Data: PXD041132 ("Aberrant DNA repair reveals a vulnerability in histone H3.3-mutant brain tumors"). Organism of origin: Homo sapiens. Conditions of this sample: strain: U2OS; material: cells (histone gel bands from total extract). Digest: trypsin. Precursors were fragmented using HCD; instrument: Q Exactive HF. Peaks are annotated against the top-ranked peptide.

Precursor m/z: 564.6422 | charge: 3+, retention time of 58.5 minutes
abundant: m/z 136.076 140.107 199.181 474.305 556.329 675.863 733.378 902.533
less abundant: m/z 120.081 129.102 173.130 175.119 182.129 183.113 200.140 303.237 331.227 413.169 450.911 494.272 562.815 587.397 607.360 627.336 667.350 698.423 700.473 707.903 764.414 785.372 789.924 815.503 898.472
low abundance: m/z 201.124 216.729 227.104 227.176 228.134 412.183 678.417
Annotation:
175.119,y1 +R
562.815,y8++
627.336,y9++ +E
675.863,y10++ +P
450.911,y10+++
733.378,y11++ +D
789.924,y12++ +L
227.176,b2 +IL
667.350,y10-NH3++
199.181,a2
120.081,immonium F
Peptide matches:
1) ILDPEKLFFEERR: very strong, 99%
Monoisotopic mass: 1690.9043 Da
Error: +0.3 ppm
Intensity explained: 41%
Backbone bonds with an ion: 6 of 12
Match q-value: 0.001
Measured neutral mass: 1690.905 Da
Order not fixed by the main ion series: K6-R12
Probably co-isolated: QVSDLISVLR (2+), giving b2 228.134, y4 474.305, y6 700.473, y7 815.503, y8 902.533